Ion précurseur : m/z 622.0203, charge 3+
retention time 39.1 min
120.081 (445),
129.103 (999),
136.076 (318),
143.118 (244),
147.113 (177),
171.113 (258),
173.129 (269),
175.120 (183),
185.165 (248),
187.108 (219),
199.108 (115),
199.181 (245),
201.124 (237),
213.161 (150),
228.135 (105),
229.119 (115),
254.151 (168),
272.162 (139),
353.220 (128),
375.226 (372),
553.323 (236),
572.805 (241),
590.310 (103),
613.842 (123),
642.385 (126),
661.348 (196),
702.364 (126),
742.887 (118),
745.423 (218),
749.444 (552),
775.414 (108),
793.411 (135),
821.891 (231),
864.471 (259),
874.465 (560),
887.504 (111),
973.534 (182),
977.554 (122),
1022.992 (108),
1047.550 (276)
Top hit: MKQVTVTVIDPVGLHAR (prob. 0.90)
Formula: C82H142N24O23S | Monoisotopic mass: 1863.0400 Da | Bonds covered: 5 of 16 | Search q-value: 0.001 | Residues the ladder does not order: M1-V8, P11-V12, G13-A16
Fragment annotation:
m/z 175.12: y1
m/z 553.32: y5
m/z 749.44: y7
m/z 375.23: y7^2
m/z 864.47: y8
m/z 977.55: y9
m/z 887.50: b8

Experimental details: Recorded for this sample: organism: mouse cecal microbiota; treatment: 100% U-13C glucose labelling; medium: deoxygenated M9 medium with 0.3 g/L sodium thioglycolate; setting: anaerobic incubation. The digestion used trypsin. Fragmentation was carried out by HCD, with Orbitrap Fusion Lumos as the instrument.